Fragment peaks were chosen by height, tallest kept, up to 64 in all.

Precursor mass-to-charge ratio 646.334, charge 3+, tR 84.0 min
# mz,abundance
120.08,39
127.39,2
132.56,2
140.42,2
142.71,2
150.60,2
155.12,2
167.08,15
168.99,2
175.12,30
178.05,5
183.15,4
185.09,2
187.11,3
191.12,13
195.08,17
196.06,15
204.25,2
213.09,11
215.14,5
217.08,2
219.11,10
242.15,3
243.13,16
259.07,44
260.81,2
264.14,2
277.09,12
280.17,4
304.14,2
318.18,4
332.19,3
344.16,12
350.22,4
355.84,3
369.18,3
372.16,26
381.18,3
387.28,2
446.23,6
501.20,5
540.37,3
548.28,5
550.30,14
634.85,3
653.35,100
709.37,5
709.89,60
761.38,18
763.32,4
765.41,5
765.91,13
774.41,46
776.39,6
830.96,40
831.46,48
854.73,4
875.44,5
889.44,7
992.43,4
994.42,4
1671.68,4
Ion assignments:
  175.12 y1+
  219.11 y3++
  550.30 y4+
  776.39 y6+
  548.28 y8++
  653.35 y10++
  709.89 y11++
  774.41 y12++
  830.96 y13++
  277.09 b2+
  765.41 y12-H2O++
  213.09 b2-CH4SO+
  259.07 b2-H2O+
  372.16 b3-H2O+
  501.20 b4-H2O+
  215.14 internal-IE-CO
  243.13 internal-IE
  120.08 F immonium
  831.46 y13++ 13C
Top hit: EM(+15.99)IELPLRYPELFDR, probability 0.99
Formula: C88H137N21O26S | Monoisotopic mass: 1935.9764 Da | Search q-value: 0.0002 | Protein: AAA family ATPase (THSYN_11765, A0A2K8U7N7) | Taxon: Candidatus Thiodictyon | Precursor neutral mass: 1935.980 Da | Stretches of unproven order: E1-M2, P6-L7, R8-Y9, P10-E11, F13-D14

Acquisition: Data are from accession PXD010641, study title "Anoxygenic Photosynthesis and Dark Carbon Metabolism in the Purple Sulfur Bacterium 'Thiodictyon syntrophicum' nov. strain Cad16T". The sample derives from Candidatus Thiodictyon syntrophicum str. Cad16. Recorded for this sample: strain: Cad16T; genome: GCA_002813775.1; material: cells from in situ dialysis bag culture; medium: autotrophic Pfennig's medium II; setting: Lake Cadagno chemocline, in situ. Proteolysis was carried out with trypsin. Tandem mass spectra were obtained on Q Exactive by means of HCD fragmentation.